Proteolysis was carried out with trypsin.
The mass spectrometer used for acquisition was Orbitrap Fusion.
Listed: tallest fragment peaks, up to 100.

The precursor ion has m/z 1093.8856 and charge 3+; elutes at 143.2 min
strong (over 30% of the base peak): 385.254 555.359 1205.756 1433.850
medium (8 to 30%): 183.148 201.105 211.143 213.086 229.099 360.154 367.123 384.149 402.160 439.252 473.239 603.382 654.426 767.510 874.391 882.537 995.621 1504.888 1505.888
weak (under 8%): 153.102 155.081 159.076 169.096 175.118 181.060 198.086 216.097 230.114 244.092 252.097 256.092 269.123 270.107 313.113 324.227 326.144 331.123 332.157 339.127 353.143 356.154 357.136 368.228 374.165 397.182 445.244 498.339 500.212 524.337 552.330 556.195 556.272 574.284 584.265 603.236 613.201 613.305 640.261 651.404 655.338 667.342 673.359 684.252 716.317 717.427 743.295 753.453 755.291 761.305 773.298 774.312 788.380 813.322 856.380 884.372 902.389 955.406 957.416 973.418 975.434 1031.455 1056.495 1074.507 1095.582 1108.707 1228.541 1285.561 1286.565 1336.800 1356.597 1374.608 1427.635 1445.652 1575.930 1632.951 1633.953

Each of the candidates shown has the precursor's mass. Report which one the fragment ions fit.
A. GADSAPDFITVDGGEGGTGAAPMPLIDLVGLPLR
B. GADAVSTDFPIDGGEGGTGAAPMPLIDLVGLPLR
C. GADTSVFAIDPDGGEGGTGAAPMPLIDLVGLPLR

Answer: A

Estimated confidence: 99%
Fragment ions: 159.076 int SA, 169.096 int AP, 175.118 y1, 183.148 int PL-CO, 201.105 int PM-CO, 211.143 int PL, 213.086 int PD, 216.097 a3, 229.099 int PM, 230.114 int TGA, 244.092 b3, 313.113 b4-H2O, 324.227 int PLI, 331.123 b4, 360.154 int PDF, 368.228 y3-NH3, 374.165 a5, 384.149 b5-H2O, 385.254 y3, 402.160 b5, 439.252 int PLID, 473.239 int PDFI, 498.339 y4, 555.359 y5, 574.284 int PDFIT, 603.382 y11++, 651.404 int PLIDLV, 654.426 y6, 667.342 int PMPLID, 717.427 y13++, 743.295 b8-H2O, 761.305 b8, 767.510 y7, 856.380 b9-H2O, 874.391 b9, 882.537 y8, 975.434 b10, 995.621 y9, 1056.495 b11-H2O, 1074.507 b11, 1108.707 y10, 1205.756 y11, 1228.541 b13-H2O, 1285.561 b14-H2O, 1286.565 b14-H2O M+1, 1336.800 y12, 1433.850 y13, 1504.888 y14, 1505.888 y14 M+1, 1575.930 y15, 1632.951 y16, 1633.953 y16 M+1